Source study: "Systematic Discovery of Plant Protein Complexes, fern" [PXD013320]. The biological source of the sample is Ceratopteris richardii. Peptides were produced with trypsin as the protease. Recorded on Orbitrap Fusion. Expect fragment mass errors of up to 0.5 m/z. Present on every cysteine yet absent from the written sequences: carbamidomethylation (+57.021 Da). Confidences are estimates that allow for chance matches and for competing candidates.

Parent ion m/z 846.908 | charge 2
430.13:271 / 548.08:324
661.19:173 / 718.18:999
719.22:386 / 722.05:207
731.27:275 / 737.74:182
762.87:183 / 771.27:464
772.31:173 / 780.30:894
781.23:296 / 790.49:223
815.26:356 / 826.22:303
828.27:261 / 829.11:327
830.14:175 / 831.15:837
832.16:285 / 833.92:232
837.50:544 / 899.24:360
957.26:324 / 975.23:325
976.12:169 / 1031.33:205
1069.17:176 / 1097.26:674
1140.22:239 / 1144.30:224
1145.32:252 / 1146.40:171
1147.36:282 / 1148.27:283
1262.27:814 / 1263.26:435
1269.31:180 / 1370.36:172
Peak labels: 548.08 = y4 | 661.19 = y5 +L | 718.18 = y6 +G | 831.15 = y7 +L | 1031.33 = y9 +TV | 737.74 = y13^2 | 762.87 = b7 | 975.23 = b9 +VL | 1145.32 = b11 +GL | 957.26 = b9-H2O | 837.50 = precursor-H2O^2 | 719.22 = y6 13C | 832.16 = y7 13C | 976.12 = b9 13C | 1146.40 = b11 13C
Candidates, best first:
  SMQVDTTVLGLDEER, 0.99
Chemical formula: C69H117N19O28S; Calculated monoisotopic mass: 1691.8036 Da; Explained intensity: 39%; Bond coverage: 7 of 14; Organism: Ceratopteris richardii